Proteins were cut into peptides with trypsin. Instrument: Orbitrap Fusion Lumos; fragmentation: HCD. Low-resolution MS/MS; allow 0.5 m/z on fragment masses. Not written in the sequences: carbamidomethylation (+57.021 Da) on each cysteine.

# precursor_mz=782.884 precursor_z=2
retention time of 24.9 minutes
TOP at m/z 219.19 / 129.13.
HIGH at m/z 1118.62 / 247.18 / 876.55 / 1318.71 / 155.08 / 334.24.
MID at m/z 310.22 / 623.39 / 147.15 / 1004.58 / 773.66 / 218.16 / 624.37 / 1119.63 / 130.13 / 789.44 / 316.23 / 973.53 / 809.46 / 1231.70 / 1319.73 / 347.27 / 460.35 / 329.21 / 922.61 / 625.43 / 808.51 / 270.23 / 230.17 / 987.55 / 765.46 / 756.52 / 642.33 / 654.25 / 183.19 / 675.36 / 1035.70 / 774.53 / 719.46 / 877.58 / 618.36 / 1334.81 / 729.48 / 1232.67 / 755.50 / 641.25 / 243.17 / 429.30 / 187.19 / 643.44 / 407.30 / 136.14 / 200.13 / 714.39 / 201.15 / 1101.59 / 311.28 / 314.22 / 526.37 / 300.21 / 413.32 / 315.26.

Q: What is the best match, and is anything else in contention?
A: M(ox)VSLNQSNSQLEAK
Confidence: 99%
Runners-up: n/a

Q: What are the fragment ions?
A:
a2: 219.19
y1-H2O: 129.13
y10: 1118.62
b2: 247.18
y8: 876.55
y12: 1318.71
b3: 334.24
y1: 147.15
y9: 1004.58
y2: 218.16
y10 M+1: 1119.63
y7: 789.44
b3-H2O: 316.23
y11: 1231.70
y12 M+1: 1319.73
y3: 347.27
y4: 460.35
y3-H2O: 329.21
y9-NH3: 987.55
y6: 675.36
y8 M+1: 877.58
y11 M+1: 1232.67
b4-H2O: 429.30
y2-H2O: 200.13
y10-NH3: 1101.59

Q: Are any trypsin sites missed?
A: There are none.